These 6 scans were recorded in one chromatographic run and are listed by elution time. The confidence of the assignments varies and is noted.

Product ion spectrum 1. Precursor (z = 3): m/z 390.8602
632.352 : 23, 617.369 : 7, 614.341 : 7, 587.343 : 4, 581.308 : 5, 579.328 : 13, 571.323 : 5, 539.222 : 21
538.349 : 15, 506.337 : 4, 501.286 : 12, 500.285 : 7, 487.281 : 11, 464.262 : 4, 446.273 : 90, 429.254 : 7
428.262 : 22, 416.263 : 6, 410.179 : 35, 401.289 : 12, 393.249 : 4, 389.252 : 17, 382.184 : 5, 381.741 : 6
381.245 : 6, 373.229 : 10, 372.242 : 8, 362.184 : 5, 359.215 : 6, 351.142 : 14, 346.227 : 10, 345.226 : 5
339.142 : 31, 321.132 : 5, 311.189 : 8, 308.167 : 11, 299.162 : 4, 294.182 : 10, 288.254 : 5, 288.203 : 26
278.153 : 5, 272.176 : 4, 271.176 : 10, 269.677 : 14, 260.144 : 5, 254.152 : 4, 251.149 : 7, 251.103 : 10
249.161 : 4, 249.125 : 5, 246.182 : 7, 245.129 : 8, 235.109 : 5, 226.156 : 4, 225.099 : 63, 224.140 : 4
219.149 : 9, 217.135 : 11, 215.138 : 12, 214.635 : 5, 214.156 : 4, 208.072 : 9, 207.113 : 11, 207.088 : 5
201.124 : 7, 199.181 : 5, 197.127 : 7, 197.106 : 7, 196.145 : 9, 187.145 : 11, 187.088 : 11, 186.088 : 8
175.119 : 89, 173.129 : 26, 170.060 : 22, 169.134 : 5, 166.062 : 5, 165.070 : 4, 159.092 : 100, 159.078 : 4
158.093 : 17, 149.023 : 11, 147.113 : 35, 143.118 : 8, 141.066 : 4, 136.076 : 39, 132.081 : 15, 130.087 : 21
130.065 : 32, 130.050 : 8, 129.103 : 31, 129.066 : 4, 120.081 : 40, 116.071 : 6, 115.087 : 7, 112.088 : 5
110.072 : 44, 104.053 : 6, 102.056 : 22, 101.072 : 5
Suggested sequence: SHNAEWGTIR
Conf.: 0.50
Other possibilities: SHNAEWGTLR 0.50
Leucine and isoleucine cannot be told apart here.
Observed mass: 1169.559 Da
Ions assigned for the leading candidate:
102.056 → imm. E
110.072 → imm. H
112.088 → imm. R-NH3
141.066 → int GT-H2O
158.093 → y1-NH3+
159.078 → int GT
159.092 → imm. W
175.119 → y1+
186.088 → int NA
187.145 → int TI-CO
197.106 → a2+
197.127 → int TI-H2O
207.088 → b2-H2O+
214.635 → y4-H2O++
215.138 → int TI
225.099 → b2+
271.176 → y2-NH3+
288.203 → y2+
308.167 → y5-NH3++
321.132 → b3-H2O+
339.142 → b3+
382.184 → a4+
389.252 → y3+
410.179 → b4+
428.262 → y4-H2O+
446.273 → y4+
539.222 → b5+
614.341 → y5-H2O+
632.352 → y5+

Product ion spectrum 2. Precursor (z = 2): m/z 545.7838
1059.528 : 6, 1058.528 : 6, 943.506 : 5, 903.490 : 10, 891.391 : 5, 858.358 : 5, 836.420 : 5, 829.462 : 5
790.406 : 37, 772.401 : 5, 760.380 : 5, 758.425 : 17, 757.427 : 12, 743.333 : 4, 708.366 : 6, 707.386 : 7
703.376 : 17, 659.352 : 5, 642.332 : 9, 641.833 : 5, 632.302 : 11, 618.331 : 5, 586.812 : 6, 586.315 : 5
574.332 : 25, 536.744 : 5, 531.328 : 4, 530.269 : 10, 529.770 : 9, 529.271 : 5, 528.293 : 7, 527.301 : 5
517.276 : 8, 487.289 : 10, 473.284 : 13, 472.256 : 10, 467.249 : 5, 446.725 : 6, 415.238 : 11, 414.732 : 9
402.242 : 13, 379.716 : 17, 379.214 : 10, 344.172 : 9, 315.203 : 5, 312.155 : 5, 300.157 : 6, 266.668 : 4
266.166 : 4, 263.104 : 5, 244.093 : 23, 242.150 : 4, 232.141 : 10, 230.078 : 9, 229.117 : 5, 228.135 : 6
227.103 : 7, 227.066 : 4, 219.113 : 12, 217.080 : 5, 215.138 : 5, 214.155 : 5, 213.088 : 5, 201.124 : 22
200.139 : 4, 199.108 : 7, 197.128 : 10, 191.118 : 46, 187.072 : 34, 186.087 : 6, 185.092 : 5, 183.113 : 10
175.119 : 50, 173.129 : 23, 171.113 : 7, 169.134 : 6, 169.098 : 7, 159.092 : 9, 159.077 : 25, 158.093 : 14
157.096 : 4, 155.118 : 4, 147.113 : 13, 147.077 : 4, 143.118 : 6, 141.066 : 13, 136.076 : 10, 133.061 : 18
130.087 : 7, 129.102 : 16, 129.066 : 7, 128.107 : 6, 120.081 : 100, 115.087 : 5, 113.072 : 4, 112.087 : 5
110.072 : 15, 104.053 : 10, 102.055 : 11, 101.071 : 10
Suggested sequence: GELSETAGGLR picked at isotope +1
Conf.: 0.99
Other possibilities: none found
Intensity explained: 24%; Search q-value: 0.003; Observed mass: 1089.553 Da (M+1 peak)
Ions assigned:
102.055 → imm. E
112.087 → imm. R-NH3
158.093 → y1-NH3+
159.077 → a2+
175.119 → y1+
186.087 → int AGG
187.072 → b2+
228.135 → int GGL
300.157 → b3+
473.284 → y5+
574.332 → y6+
703.376 → y7+
772.401 → y8-H2O+
790.406 → y8+
903.490 → y9+

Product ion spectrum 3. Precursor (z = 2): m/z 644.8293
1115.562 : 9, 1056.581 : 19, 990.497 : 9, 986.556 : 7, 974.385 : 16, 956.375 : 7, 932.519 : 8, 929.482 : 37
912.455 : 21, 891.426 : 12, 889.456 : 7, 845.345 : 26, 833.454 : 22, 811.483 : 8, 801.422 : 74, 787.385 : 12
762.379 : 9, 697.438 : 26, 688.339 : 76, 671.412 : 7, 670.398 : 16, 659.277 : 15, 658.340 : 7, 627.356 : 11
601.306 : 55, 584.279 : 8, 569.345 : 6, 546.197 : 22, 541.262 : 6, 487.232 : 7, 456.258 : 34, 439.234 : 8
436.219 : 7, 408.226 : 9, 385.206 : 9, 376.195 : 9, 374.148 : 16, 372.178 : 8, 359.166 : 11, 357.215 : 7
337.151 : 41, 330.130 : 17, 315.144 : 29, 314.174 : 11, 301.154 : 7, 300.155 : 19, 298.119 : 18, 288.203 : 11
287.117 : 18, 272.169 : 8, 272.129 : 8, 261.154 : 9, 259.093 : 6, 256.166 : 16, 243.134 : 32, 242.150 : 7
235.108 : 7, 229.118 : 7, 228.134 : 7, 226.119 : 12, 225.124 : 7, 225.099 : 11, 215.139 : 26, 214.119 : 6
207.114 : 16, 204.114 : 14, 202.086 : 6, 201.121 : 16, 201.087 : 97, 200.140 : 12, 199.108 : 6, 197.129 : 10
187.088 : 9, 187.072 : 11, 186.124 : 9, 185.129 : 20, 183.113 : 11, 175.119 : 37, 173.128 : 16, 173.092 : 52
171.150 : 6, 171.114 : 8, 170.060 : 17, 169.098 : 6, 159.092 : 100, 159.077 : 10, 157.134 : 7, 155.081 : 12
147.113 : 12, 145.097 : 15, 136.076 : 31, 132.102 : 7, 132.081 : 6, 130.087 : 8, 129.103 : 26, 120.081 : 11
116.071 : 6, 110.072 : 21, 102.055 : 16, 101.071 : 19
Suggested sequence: TAWQLSPQSNR picked at isotope +1
Conf.: 0.99
Other possibilities: none found
Intensity explained: 31%; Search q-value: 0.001; Observed mass: 1287.644 Da (M+1 peak)
Ions assigned:
101.071 → imm. Q
145.097 → a2+
155.081 → b2-H2O+
159.092 → imm. W
173.092 → b2+
175.119 → y1+
301.154 → y5++
376.195 → y3+
487.232 → b4+
584.279 → y5-NH3+
601.306 → y5+
688.339 → y6+
801.422 → y7+
912.455 → b8+
929.482 → y8+
1115.562 → y9+

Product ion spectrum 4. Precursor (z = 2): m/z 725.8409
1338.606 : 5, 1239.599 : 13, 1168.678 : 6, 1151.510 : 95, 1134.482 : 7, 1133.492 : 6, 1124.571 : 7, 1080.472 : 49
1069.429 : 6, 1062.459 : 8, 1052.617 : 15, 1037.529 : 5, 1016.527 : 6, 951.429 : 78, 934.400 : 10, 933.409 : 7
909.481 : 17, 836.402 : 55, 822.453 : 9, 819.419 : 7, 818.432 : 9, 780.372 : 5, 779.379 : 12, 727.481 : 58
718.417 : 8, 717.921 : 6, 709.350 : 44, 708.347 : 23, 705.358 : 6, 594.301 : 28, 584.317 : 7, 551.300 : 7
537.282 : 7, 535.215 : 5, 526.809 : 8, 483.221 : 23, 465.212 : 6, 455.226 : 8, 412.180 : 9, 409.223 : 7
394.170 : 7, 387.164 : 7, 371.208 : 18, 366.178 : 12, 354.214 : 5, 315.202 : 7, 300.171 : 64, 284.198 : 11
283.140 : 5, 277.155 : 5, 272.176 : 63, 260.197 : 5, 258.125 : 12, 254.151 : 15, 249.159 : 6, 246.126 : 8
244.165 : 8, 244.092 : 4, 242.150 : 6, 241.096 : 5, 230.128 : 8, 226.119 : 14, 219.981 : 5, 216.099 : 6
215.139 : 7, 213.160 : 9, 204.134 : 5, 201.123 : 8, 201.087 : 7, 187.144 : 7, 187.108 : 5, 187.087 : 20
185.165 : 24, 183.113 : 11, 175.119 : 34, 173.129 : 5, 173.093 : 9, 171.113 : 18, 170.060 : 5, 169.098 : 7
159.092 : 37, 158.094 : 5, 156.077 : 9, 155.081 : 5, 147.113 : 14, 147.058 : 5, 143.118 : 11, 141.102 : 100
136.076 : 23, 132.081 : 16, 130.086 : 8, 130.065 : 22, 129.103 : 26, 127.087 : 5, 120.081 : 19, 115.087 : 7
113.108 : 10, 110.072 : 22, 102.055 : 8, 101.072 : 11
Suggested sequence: IWAEN[Deamidated]GANGGASFR
Conf.: 0.98
Other possibilities: none found
Intensity explained: 44%; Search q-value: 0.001; Observed mass: 1449.667 Da
Ions assigned:
102.055 → imm. E
120.081 → imm. F
158.094 → y1-NH3+
159.092 → imm. W
173.093 → int AE-CO
175.119 → y1+
201.087 → int AE
216.099 → int GAS
230.128 → int WA-CO
244.092 → int N[Deamidated]GA
258.125 → int WA
272.176 → a2+
300.171 → b2+
371.208 → b3+
387.164 → int WAE
409.223 → y3+
537.282 → y5+
594.301 → y6+
708.347 → y7+
779.379 → y8+
836.402 → y9+
934.400 → y10-NH3+
951.429 → y10+
1062.459 → y11-H2O+
1080.472 → y11+
1133.492 → y12-H2O+
1134.482 → y12-NH3+
1151.510 → y12+

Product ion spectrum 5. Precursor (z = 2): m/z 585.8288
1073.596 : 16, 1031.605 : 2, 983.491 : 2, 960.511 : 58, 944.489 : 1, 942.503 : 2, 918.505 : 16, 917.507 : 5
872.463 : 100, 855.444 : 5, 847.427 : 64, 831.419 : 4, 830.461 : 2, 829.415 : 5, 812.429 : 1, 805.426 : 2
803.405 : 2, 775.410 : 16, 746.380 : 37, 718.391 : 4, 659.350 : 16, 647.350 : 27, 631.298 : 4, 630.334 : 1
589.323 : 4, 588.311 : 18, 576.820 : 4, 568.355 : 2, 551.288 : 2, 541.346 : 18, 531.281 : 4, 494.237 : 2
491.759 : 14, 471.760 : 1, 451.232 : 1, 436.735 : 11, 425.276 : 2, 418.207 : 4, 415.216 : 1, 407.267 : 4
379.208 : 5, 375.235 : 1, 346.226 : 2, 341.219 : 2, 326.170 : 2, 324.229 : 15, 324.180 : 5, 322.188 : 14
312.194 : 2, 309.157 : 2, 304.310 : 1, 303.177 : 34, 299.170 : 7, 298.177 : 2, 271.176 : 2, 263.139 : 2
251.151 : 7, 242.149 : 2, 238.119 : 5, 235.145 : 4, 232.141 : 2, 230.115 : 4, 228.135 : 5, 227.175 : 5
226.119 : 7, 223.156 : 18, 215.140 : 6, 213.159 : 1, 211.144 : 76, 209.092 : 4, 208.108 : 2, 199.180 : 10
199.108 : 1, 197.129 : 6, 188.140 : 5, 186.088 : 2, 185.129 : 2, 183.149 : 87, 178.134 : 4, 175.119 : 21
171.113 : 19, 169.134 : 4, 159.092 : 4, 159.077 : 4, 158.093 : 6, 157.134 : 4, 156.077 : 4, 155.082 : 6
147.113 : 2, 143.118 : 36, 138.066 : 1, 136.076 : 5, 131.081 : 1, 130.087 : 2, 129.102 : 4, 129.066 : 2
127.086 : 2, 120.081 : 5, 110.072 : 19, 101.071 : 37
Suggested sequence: PLLTSAGIDAGR
Conf.: 0.99
Other possibilities: none found
Intensity explained: 58%; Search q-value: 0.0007; Observed mass: 1169.643 Da
Ions assigned:
101.071 → int AG-CO
129.066 → int AG
131.081 → int SA-CO
143.118 → int GI-CO
158.093 → y1-NH3+
159.077 → int SA
171.113 → int GI
175.119 → y1+
183.149 → a2+
197.129 → int LT-H2O
199.180 → int LL-CO
211.144 → b2+
215.140 → int LT
227.175 → int LL
232.141 → y2+
242.149 → int AGI
303.177 → y3+
324.229 → b3+
407.267 → b4-H2O+
415.216 → y9-H2O++
418.207 → y4+
425.276 → b4+
576.820 → precursor-H2O++
588.311 → y6+
659.350 → y7+
746.380 → y8+
829.415 → y9-H2O+
847.427 → y9+
942.503 → y10-H2O+
960.511 → y10+
1073.596 → y11+

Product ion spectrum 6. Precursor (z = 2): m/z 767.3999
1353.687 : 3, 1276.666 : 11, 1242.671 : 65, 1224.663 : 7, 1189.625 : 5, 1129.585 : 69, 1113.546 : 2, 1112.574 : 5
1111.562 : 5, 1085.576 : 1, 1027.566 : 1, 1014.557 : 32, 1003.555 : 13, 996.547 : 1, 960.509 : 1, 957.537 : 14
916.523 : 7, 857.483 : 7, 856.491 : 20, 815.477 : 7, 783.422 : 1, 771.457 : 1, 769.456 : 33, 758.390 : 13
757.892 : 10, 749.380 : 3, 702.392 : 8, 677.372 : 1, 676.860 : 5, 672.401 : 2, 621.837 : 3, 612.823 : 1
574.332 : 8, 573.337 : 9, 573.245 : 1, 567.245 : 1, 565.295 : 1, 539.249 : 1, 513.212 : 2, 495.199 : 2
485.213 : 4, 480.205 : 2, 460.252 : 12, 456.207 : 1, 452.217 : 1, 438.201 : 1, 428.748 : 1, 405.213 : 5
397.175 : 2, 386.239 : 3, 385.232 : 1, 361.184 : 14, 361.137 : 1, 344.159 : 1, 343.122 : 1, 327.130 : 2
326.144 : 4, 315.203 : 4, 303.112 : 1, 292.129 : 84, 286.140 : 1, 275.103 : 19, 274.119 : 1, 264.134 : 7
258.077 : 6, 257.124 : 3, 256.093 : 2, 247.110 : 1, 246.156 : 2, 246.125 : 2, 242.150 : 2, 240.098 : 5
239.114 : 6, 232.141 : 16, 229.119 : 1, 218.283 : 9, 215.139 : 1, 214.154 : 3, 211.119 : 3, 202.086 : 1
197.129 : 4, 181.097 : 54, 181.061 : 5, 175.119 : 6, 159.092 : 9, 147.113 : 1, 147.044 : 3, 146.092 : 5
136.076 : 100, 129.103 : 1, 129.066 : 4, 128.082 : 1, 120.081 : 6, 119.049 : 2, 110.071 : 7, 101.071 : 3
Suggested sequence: QQSWSTLQLSQAR picked at isotope +1
Conf.: 0.90
Other possibilities: none found
Intensity explained: 15%; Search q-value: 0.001; Observed mass: 1532.785 Da (M+1 peak)
Ions assigned:
101.071 → a1+
159.092 → imm. W
175.119 → y1+
239.114 → b2-H2O+
240.098 → b2-NH3+
246.156 → y2+
257.124 → b2+
326.144 → b3-H2O+
327.130 → b3-NH3+
344.159 → b3+
513.212 → b4-NH3+
574.332 → y5+
702.392 → y6+
757.892 → precursor-H2O++
758.390 → precursor-NH3++
815.477 → y7+
916.523 → y8+
1003.555 → y9+
1189.625 → y10+
1276.666 → y11+

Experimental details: The peptides come from proteins digested with trypsin. What were the spectra measured on? Q Exactive.